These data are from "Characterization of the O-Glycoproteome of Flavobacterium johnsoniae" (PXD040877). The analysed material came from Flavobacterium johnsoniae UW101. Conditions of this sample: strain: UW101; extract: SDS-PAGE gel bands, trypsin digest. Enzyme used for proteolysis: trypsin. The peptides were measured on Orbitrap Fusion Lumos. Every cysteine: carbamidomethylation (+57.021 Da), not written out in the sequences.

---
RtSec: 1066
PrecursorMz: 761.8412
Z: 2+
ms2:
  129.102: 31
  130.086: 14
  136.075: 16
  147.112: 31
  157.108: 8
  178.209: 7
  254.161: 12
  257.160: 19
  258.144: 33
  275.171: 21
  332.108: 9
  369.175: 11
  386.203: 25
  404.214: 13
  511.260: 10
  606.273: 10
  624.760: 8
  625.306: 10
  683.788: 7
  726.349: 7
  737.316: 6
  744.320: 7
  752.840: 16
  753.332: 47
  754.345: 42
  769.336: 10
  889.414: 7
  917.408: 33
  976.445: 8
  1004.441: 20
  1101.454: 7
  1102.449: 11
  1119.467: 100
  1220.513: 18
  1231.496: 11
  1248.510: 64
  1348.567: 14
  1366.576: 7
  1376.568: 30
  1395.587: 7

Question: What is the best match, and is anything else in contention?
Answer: RPGAENEYSDEQK
Probability correct: 99%

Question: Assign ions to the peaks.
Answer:
mz,ion
147.11,y1
275.17,y2
404.21,y3
606.27,y5
769.34,y6
1366.58,y12
683.79,y12 2+
254.16,b2
511.26,b5
625.31,b6
754.35,b7
917.41,b8
1004.44,b9
1119.47,b10
1248.51,b11
624.76,b11 2+
1376.57,b12
129.10,y1-H2O
130.09,y1-NH3
257.16,y2-H2O
258.14,y2-NH3
386.20,y3-H2O
1348.57,y12-H2O
737.32,b7-NH3
1101.45,b10-H2O
1102.45,b10-NH3
726.35,a7
889.41,a8
976.45,a9
1220.51,a11
752.84,p-H2O 2+
753.33,p-NH3 2+
332.11,SDE internal
136.08,imm. Y

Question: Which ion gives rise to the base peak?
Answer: Peak m/z 1119.467 -> b10: the first 10 residues (RPGAENEYSD), charge 1+.

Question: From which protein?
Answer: Mannonate dehydratase (uxuA, A5FC71), residues 152 to 164.

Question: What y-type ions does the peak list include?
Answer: y1, y2, y3, y5, y6 and y12.

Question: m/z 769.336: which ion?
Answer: m/z 769.336 is y6: the last 6 residues (YSDEQK), charge 1+.